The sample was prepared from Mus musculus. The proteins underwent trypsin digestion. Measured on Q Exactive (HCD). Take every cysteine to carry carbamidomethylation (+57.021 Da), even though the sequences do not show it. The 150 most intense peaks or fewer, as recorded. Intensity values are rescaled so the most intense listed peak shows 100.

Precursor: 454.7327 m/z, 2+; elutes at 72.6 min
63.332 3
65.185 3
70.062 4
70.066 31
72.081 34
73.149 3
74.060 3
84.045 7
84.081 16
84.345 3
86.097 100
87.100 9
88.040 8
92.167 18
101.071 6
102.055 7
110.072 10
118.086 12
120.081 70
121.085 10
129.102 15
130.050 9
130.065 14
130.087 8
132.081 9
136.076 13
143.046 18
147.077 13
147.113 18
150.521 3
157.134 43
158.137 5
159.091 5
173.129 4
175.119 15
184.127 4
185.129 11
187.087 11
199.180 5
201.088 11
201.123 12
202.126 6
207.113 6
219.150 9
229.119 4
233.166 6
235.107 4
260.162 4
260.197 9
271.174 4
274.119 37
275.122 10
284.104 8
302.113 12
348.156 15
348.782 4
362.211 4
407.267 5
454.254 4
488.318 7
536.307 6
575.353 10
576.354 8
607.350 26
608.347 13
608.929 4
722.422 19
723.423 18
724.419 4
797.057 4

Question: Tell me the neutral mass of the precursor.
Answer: First m/z − 1.00728, then × 2: 907.451 Da.

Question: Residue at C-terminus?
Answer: K, that is, lysine.

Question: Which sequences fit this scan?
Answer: DWAEFLK (confident, 99%)

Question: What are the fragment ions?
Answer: 84.045 imm(E-H2O) | 84.081 imm(K-NH3) | 86.097 imm(L/I) | 87.100 imm(L/I) iso1 | 88.040 a1 | 102.055 imm(E) | 120.081 imm(F) | 121.085 imm(F) iso1 | 129.102 y1-H2O | 130.087 y1-NH3 | 147.113 y1 | 159.091 imm(W) | 260.197 y2 | 274.119 a2 | 275.122 a2 iso1 | 284.104 b2-H2O | 302.113 b2 | 348.156 AEF internal | 407.267 y3 | 536.307 y4 | 607.350 y5 | 608.347 y5 iso1